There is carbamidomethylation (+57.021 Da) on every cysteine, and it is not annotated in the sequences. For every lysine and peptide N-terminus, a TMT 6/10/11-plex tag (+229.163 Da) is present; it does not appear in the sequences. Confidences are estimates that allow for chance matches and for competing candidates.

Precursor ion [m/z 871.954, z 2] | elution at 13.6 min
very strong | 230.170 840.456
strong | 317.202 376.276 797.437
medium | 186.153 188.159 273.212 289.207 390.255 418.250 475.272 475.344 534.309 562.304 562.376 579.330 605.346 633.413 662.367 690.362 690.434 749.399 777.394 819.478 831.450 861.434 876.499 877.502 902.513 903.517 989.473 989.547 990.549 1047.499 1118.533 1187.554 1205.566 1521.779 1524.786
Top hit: STGSQSM(+15.99)EGASVK
Certainty: 99%
Monoisotopic mass: 1741.8922 Da
Matched intensity: 57%
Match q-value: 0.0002
Observed mass: 1741.893 Da
Peaks accounted for: 230.170: cleaved tag, 376.276: y1, 317.202: b1, 562.376: y3, 562.304: b4, 690.434: y5, 690.362: b5, 475.344: y2, 777.394: b6, 289.207: a1, 534.309: a4, 418.250: b2, 475.272: b3, 749.399: a6, 662.367: a5, 390.255: a2, 989.473: b8-CH4SO, 989.547: y8-CH4SO, 902.513: y7-CH4SO, 633.413: y4, 819.478: y6

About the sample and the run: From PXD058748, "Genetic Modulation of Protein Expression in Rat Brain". Sample species: Rattus norvegicus. Experimental condition: material: whole brain. Enzyme: trypsin. Setup: Orbitrap Fusion, HCD.